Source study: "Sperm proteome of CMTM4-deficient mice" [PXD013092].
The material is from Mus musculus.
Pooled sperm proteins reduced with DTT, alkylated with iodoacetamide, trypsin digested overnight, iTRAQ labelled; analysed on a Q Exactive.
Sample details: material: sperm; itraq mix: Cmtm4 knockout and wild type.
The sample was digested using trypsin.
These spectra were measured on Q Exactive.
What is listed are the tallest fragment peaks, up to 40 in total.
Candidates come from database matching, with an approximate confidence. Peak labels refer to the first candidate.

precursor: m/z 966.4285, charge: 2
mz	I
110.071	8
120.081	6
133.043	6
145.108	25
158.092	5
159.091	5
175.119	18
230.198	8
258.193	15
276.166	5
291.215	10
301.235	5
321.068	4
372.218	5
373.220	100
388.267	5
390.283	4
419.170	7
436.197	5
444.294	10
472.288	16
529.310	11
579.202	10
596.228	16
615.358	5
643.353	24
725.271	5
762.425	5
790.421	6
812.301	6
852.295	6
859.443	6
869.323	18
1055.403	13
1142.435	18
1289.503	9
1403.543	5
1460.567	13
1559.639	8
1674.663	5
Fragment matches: {"y1 +R": 175.119, "y2 +T": 276.166, "y3 +C[+57.0215]": 436.197, "y4 +C[+57.0215]": 596.228, "y5 +E": 725.271, "y6 +S": 812.301, "y7 +G": 869.323, "y8 +W": 1055.403, "y9 +S": 1142.435, "y10 +F": 1289.503, "y11 +N": 1403.543, "y12 +G": 1460.567, "y13 +V": 1559.639, "y14 +D": 1674.663, "b1 +[+144.1021]-L": 258.193, "b2 +D": 373.220, "b3 +V": 472.288, "b4 +G": 529.310, "b5 +N": 643.353, "b6 +F": 790.421, "y1-NH3": 158.092, "y3-NH3": 419.170, "y4-NH3": 579.202, "y7-NH3": 852.295, "b7-H2O": 859.443, "a1": 230.198, "a3": 444.294, "a5": 615.358, "a6": 762.425, "int(C[+57.0215]C[+57.0215])": 321.068, "immonium F": 120.081, "immonium C(cam)": 133.043, "immonium W": 159.091, "tag ion": 145.108}
Peptide call: [+144.1021]-LDVGNFSWGSEC[+57.0215]C[+57.0215]TR
ID confidence: secure, 99%
Modified residues: an iTRAQ 4-plex tag on the N-terminus, carbamidomethylation on C12 and carbamidomethylation on C13
Molecular formula: C78[13C]3H122N23[15N]O27S2
Theoretical neutral mass: 1930.8424 Da
Precursor error: +0.0 ppm
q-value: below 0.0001
Measured neutral mass: 1930.842 Da
Order not fixed by the main ion series: none